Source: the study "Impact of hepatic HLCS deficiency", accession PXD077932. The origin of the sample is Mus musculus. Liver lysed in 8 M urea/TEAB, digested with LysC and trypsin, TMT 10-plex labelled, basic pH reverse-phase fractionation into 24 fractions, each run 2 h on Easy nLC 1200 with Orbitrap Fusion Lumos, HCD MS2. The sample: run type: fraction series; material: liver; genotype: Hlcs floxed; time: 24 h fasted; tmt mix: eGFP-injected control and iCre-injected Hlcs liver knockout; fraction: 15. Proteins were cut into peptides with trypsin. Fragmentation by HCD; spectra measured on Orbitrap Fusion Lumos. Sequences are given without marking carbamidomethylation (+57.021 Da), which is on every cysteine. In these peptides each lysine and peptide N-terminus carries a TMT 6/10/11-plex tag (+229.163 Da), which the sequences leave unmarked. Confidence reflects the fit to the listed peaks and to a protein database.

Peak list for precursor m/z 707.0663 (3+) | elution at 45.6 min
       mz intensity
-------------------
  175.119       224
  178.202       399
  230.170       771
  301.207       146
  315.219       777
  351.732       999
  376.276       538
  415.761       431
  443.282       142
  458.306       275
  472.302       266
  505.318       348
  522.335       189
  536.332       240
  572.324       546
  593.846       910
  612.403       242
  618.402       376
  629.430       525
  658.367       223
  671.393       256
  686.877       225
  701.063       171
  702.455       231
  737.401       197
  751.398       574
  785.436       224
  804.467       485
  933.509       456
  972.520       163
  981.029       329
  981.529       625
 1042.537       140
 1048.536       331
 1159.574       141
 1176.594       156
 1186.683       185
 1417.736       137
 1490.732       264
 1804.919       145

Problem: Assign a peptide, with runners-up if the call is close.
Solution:
#1 KDQLQDEGELEK - 0.99

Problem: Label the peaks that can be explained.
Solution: 230.17 intact tag, 351.73 b2(2+), 376.28 y1, 415.76 b3(2+), 472.30 b4(2+), 505.32 y2, 536.33 b5(2+), 593.85 b6(2+), 618.40 y3, 658.37 b7(2+), 686.88 b8(2+), 701.06 precursor-H2O(3+), 702.46 b2, 751.40 b9(2+), 804.47 y5, 933.51 y6, 1048.54 y7, 1159.57 y8-NH3, 1176.59 y8, 1186.68 b6, 1417.74 y10

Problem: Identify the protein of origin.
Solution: Cytochrome P450 4A10 (Cyp4a10, O88833), residues 270 to 281.

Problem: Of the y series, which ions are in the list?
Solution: y1, y2, y3, y5, y6, y7, y8 and y10.